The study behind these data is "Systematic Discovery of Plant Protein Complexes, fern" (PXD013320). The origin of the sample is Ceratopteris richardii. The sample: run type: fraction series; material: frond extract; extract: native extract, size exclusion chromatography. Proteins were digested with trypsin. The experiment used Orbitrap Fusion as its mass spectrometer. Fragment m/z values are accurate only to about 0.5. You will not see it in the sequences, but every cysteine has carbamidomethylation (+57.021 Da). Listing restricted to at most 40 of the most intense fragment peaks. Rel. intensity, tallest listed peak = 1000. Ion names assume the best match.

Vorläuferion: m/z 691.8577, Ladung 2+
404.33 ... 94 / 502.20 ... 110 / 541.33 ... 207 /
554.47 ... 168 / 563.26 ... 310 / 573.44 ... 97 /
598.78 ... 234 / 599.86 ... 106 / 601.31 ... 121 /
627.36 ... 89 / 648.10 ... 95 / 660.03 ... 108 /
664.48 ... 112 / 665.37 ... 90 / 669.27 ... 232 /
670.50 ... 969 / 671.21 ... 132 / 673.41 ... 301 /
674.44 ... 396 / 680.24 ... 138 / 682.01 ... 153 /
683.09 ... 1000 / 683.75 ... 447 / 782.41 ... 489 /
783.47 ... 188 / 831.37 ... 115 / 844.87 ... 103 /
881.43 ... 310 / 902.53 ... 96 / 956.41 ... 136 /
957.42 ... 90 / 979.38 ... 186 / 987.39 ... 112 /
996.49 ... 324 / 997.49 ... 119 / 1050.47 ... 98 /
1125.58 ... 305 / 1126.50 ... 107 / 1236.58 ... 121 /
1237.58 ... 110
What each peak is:
- y(4), 404.33
- y(5), 541.33
- y(6), 669.27
- y(7), 782.41
- y(8), 881.43
- y(9), 996.49
- y(10), 1125.58
- y(10)++, 563.26
- y(11)++, 598.78
- b(4), 502.20
- b(5), 601.31
- b(8), 979.38
- b(9), 1050.47
- b(11), 1236.58
- prec-H2O++, 683.09
- prec-NH3++, 683.75
- y(7) 13C, 783.47
- y(9) 13C, 997.49
- y(10) 13C, 1126.50
- b(11) 13C, 1237.58
Peptide call: WAEDVLQHASVK
Confidence: confident
Chemical formula: C62H95N17O19 | Calculated monoisotopic mass: 1381.6990 Da | Mass error: +1.3 ppm | Bond coverage: 10 of 11 | Protein's organism: Ceratopteris richardii | Measured neutral mass: 1381.701 Da | Residues whose order the peaks leave open: S10-V11